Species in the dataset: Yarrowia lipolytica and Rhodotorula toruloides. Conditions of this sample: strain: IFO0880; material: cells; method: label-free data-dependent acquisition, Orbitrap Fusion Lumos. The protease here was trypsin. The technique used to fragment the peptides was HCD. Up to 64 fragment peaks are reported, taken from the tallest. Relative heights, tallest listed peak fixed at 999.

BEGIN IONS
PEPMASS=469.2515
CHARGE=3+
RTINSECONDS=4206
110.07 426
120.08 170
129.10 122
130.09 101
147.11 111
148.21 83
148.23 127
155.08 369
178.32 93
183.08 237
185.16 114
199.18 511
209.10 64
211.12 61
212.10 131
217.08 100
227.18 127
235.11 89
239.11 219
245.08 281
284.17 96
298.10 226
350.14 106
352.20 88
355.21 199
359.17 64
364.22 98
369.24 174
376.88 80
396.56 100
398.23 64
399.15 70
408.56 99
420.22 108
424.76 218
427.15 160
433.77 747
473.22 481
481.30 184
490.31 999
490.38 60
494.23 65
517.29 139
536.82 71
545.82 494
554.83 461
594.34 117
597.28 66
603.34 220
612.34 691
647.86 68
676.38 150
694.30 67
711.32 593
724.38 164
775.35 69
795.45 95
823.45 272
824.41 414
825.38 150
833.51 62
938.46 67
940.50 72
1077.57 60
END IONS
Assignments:
m/z 147.11: y1 +K
m/z 284.17: y2 +H
m/z 355.21: y3 +A
m/z 369.24: y6++ +RIL
m/z 433.77: y7++ +E
m/z 490.31: y8++ +I
m/z 554.83: y9++ +E
m/z 612.34: y10++ +D
m/z 408.56: y10+++
m/z 647.86: y11++ +A
m/z 183.08: b2 +(-17.03)-QA
m/z 298.10: b3 +D
m/z 427.15: b4 +E
m/z 825.38: b7 +IER
m/z 938.46: b8 +I
m/z 129.10: y1-H2O
m/z 130.09: y1-NH3
m/z 424.76: y7-H2O++
m/z 481.30: y8-H2O++
m/z 545.82: y9-H2O++
m/z 603.34: y10-H2O++
m/z 155.08: a2
m/z 399.15: a4
m/z 199.18: internal IL-CO
m/z 209.10: internal AH
m/z 217.08: internal DE-CO
m/z 227.18: internal IL
m/z 245.08: internal DE
m/z 110.07: Imm-H
Putative peptide: (-17.03)-QADEIERILAHK - near certain, 99%
Molecular formula: C61H100N18O20
Monoisotopic mass: 1404.7361 Da
Mass error: -2.5 ppm
Matched intensity: 62%
Cleavages seen: 11 of 11
Precursor neutral mass: 1404.733 Da